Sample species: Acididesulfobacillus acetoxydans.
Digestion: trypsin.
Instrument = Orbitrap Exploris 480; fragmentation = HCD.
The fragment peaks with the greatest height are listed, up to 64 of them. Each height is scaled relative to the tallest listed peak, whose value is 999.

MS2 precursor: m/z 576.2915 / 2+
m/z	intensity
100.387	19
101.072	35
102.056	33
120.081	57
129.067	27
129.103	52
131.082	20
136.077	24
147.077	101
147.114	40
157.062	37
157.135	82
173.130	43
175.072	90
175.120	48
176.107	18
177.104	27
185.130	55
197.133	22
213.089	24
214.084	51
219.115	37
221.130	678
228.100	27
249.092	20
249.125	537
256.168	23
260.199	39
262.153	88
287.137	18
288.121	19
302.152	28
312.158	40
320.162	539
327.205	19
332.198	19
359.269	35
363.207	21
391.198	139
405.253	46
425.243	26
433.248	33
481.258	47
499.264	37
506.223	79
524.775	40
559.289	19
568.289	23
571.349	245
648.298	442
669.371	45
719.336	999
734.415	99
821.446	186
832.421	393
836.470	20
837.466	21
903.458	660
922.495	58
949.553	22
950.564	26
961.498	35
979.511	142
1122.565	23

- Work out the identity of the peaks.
  175.120 -> y1 | 262.153 -> y2 | 391.198 -> y3 | 506.223 -> y4 | 648.298 -> y6 | 719.336 -> y7 | 832.421 -> y8 | 903.458 -> y9 | 249.125 -> b2 | 320.162 -> b3 | 433.248 -> b4 | 302.152 -> b3-H2O | 221.130 -> a2 | 405.253 -> a4 | 157.135 -> internal AI-CO | 185.130 -> internal AI | 219.115 -> internal FA | 256.168 -> internal AIA | 327.205 -> internal AIAA | 332.198 -> internal FAI | 102.056 -> immonium E | 120.081 -> immonium F

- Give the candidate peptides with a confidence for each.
  TFAIAAADESR - 0.99

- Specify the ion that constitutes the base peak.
  Identity of m/z 719.336: y7 - the last 7 residues (AAADESR), charge 1+.

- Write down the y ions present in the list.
  y1, y2, y3, y4, y6, y7, y8 and y9.